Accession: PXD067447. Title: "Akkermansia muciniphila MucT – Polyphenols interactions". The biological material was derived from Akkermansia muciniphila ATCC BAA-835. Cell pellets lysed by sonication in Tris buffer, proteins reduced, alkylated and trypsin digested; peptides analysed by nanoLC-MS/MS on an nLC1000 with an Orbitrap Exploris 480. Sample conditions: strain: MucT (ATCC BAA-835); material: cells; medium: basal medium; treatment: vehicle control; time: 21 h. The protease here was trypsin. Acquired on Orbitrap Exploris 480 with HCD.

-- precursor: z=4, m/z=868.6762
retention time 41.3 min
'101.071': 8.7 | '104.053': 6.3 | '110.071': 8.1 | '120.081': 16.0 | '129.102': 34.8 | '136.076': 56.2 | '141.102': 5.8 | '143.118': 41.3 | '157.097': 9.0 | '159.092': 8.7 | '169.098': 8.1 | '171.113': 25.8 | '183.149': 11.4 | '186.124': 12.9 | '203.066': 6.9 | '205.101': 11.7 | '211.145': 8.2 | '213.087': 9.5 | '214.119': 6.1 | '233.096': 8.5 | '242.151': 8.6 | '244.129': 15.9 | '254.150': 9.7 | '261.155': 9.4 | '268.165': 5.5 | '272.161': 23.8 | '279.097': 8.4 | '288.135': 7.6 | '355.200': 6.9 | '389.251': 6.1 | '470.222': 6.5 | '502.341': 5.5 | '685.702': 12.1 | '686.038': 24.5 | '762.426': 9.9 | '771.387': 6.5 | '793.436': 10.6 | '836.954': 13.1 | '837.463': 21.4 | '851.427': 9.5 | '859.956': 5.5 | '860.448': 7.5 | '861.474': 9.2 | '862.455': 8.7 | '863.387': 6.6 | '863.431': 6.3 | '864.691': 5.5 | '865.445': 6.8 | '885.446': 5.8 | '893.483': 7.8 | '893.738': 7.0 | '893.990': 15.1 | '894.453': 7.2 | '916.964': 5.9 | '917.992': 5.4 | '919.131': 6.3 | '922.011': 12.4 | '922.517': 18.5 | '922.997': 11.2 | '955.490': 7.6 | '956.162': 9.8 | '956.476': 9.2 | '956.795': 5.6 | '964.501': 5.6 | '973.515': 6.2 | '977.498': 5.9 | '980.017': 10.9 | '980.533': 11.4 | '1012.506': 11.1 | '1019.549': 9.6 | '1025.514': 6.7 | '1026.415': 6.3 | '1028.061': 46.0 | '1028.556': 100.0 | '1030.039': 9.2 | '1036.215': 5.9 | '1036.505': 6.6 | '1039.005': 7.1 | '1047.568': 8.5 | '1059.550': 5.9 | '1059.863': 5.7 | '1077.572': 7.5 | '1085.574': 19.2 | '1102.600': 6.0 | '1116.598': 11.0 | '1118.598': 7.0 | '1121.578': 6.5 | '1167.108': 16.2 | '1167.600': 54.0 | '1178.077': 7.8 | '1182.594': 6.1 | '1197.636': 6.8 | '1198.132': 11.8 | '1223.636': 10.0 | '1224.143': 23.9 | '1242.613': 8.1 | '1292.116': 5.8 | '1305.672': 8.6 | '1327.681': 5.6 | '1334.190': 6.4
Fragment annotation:
104.05 → M immonium
129.10 → y1-18
136.08 → Y immonium
143.12 → a2
159.09 → W immonium
171.11 → b2
244.13 → y2-17
254.15 → b3-18
261.16 → y2
272.16 → b3
355.20 → internal PEK
389.25 → y3
470.22 → internal PDGIS
502.34 → y4
685.70 → y18^3+
686.04 → y18^3+ 13C
762.43 → y6
793.44 → y13^2+
836.95 → y14^2+
837.46 → y14^2+ 13C
861.47 → y7
893.48 → y15^2+
893.99 → y15^2+ 13C
922.01 → y16^2+
922.52 → y16^2+ 13C
956.48 → y25^3+
1019.55 → y18-17^2+
1026.42 → b10
1028.06 → y18^2+
1028.56 → y18^2+ 13C
1047.57 → y8
1085.57 → y19^2+
1118.60 → y9
1167.11 → y20^2+
1223.64 → y21^2+
1224.14 → y21^2+ 13C
ID: AVTMSDSNGYIYDPDGISPEKLAWVMELKNK (prob. 0.99)
Error: +0.5 ppm; Residues whose order the peaks leave open: A1-V2, M4-D6, S7-Y10, P14-D15, P19-L22, M26-E27, N30-K31